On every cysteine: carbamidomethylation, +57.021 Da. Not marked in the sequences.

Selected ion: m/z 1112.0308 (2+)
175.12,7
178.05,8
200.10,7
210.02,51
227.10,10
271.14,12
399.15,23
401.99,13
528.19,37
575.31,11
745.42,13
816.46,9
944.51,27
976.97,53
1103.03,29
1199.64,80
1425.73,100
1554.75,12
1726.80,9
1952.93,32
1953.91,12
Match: QAAPEGDEPEPSAGAAGLSLAER (prob. 0.99)
Modified residues: none; Calculated mass: 2222.0451 Da; Precursor mass error: +0.9 ppm; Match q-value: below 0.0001; From protein: AMB antimetabolite synthetase AmbB (ambB, Q9I1H0); Location: 807-829; Stretches of unproven order: Q1-A2, P4-E5, G6-D7, P9-E10, P11-A13, G14-A15, G17-L18, S19-E22
Ions assigned:
* 175.12 = y1
* 200.10 = b2
* 227.10 = internal PE
* 271.14 = b3
* 399.15 = internal PEGD
* 528.19 = internal PEGDE
* 575.31 = y5
* 745.42 = y7
* 816.46 = y8
* 944.51 = y10
* 976.97 = y20²⁺
* 1103.03 = precursor-H2O²⁺
* 1199.64 = y13
* 1425.73 = y15
* 1554.75 = y16
* 1726.80 = y18
* 1952.93 = y20

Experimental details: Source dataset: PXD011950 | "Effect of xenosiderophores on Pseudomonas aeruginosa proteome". The biological material was derived from Pseudomonas aeruginosa PAO1. The sample: strain: PAO1; material: cell lysate; medium: iron-starvation medium. Protein cleavage by trypsin. Measured on Q Exactive.